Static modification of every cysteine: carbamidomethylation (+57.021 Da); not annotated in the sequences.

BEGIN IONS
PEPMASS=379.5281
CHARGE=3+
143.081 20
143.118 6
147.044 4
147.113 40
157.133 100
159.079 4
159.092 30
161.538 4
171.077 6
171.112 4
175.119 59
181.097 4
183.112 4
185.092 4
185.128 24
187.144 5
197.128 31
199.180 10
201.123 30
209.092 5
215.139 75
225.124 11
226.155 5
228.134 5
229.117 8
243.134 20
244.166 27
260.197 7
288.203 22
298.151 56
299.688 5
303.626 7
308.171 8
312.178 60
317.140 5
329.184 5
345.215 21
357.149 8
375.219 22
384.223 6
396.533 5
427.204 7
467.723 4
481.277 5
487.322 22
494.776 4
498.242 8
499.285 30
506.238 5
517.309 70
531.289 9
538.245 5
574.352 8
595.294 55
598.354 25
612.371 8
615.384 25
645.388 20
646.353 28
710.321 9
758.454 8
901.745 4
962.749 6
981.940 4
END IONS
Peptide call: AIEIDPADHR
Conf.: firm
Could also be: none close
Modifications: none; Theoretical neutral mass: 1135.5622 Da; Precursor error: +0.2 ppm; Explained intensity: 33%; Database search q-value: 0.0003; Protein match: Cell division cycle protein 23 homolog (mat-3, Q19294); Stretches of unproven order: A1-I2, E3-I4
Interpreted peaks: 175.119 = y_1 | 312.178 = y_2 | 427.204 = y_3 | 498.242 = y_4 | 595.294 = y_5 | 298.151 = y_5²⁺ | 710.321 = y_6 | 185.128 = b_2 | 467.723 = y_8-H2O²⁺ | 157.133 = a_2

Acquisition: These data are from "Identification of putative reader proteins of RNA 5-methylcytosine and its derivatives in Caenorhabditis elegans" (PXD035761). Organism of origin: Caenorhabditis elegans. Peptides were generated by digestion with trypsin. The instrument was Q Exactive. Charge deconvolution was applied to those fragments whose charge was readable.